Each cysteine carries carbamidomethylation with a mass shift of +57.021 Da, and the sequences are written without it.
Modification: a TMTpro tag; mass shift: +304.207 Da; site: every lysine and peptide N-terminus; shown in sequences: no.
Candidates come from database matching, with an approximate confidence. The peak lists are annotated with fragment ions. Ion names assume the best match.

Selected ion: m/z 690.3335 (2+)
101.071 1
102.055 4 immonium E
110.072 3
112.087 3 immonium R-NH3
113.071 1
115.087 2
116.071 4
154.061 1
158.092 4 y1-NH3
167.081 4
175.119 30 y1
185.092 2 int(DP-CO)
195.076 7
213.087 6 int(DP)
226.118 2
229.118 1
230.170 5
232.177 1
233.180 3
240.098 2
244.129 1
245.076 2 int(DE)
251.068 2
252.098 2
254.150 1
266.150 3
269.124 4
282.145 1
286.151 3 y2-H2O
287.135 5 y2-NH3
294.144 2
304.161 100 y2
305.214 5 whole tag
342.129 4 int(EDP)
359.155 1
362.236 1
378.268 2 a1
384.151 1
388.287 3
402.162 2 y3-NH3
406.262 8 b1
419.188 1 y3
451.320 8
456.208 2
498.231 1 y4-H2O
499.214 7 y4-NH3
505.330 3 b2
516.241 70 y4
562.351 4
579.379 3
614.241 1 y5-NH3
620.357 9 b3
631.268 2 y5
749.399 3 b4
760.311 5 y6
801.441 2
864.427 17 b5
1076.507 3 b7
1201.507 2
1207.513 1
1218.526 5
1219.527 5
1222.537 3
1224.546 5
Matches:
  TVDEDPDER - 0.99
Elemental formula: C50[13C]7H91N13[15N]2O24
Share of listed intensity explained: 75%
Bonds covered: 8 of 8
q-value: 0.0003
Source protein: Cyclic AMP-dependent transcription factor ATF-7 (ATF7, P17544)
Location: 326-334
Species: Homo sapiens
Observed mass: 1378.652 Da

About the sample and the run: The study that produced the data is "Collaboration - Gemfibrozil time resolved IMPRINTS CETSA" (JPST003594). The sample comes from Homo sapiens. enzyme=trypsin. Instrument used: Q Exactive. Fragmentation used: HCD.